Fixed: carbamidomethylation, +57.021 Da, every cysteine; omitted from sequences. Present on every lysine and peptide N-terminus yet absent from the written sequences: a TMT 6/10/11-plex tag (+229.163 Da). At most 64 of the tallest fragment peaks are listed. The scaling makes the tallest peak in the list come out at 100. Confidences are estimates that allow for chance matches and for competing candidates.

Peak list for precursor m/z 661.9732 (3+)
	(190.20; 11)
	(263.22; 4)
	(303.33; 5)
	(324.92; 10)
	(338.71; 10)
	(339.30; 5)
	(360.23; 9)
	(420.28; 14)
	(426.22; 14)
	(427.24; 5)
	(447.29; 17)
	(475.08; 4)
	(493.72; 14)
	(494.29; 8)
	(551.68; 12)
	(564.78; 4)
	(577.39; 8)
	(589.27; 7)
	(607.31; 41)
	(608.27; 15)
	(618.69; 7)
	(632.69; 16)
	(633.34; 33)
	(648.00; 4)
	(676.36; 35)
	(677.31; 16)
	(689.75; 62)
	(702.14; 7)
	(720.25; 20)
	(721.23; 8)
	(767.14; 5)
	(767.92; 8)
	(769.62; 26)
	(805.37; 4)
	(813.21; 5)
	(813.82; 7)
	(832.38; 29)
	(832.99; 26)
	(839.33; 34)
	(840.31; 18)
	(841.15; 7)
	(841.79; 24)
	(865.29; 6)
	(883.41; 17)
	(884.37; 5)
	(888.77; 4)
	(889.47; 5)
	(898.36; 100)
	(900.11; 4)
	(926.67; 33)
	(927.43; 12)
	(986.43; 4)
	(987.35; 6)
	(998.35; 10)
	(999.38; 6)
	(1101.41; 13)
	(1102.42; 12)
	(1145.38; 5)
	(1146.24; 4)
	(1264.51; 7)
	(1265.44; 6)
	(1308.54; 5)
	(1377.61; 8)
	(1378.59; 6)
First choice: EM[Oxidation]AVYFDYICSGLGN
P(correct): 99%
PTMs: oxidation on M2; Calculated monoisotopic mass: 1982.8957 Da; Error: +1.0 ppm; Matched intensity: 77%; Bond coverage: 12 of 14; Protein: Allophycocyanin, beta subunit (apcB, B1X3X6); Residues: 148-162; Measured neutral mass: 1982.898 Da; Order not shown by the fragments: E1-A3
Ion assignments:
190.20  y2
303.33  y3
338.71  b4^2+
360.23  y4
420.28  b5^2+
447.29  y5
493.72  b6^2+
551.68  b7^2+
577.39  b3
589.27  y6-18
607.31  y6
608.27  y6 M+1
632.69  b8^2+
676.36  b4
677.31  b4 M+1
689.75  b9^2+
720.25  y7
721.23  y7 M+1
769.62  b10^2+
832.38  b12-18^2+
839.33  b5
840.31  b5 M+1
841.79  b12^2+
865.29  y8-18
883.41  y8
884.37  y8 M+1
898.36  b13^2+
926.67  b14^2+
986.43  b6
998.35  y9
999.38  y9 M+1
1101.41  b7
1145.38  y10
1146.24  y10 M+1
1264.51  b8
1265.44  b8 M+1
1308.54  y11
1377.61  b9
1378.59  b9 M+1

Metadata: The sample originates from Paulinella chromatophora. Recorded for this sample: material: cells; channels: 10 differential centrifugation fractions plus whole cell lysate. Enzyme: trypsin. Acquisition details: instrument Orbitrap Fusion Lumos, fragmentation CID. MS2 resolution: low (0.5 m/z tolerance).